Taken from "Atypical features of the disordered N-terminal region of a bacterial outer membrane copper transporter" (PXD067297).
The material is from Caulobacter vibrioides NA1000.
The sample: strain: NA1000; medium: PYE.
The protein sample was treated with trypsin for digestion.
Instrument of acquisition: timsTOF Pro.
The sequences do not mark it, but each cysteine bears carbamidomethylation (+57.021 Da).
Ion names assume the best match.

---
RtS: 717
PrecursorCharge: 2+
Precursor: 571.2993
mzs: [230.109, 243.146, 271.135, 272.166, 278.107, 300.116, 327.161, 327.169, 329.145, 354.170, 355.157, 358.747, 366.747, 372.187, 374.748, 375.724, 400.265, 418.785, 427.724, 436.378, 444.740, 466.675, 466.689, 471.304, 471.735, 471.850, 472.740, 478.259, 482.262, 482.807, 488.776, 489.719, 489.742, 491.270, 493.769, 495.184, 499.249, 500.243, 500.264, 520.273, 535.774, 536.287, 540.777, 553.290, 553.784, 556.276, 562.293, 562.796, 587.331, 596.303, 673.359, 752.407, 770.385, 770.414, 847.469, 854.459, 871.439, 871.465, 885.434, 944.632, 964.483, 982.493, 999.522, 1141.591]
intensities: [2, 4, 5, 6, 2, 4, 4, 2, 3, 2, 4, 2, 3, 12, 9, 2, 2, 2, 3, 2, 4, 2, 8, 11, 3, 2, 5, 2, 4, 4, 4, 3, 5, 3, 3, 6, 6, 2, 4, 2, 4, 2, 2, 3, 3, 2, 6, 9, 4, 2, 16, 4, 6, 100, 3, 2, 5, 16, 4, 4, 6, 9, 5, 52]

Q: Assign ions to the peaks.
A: 243.146 (a3+), 271.135 (b3+), 354.170 (b4-H2O+), 355.157 (b4-NH3+), 372.187 (b4+), 400.265 (y3+), 427.724 (y8-NH3++), 471.304 (y4+), 499.249 (int PSDAK), 500.264 (y9++), 535.774 (y10++), 556.276 (b6+), 562.293 (p-H2O++), 562.796 (p-NH3++), 596.303 (int PSDAKP), 673.359 (y6+), 752.407 (y7-H2O+), 770.414 (y7+), 871.465 (y8+), 982.493 (y9-NH3+), 999.522 (y9+), 1141.591 (p+)

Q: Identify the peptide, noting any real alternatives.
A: AAQTPSDAKPR (prob. 99%)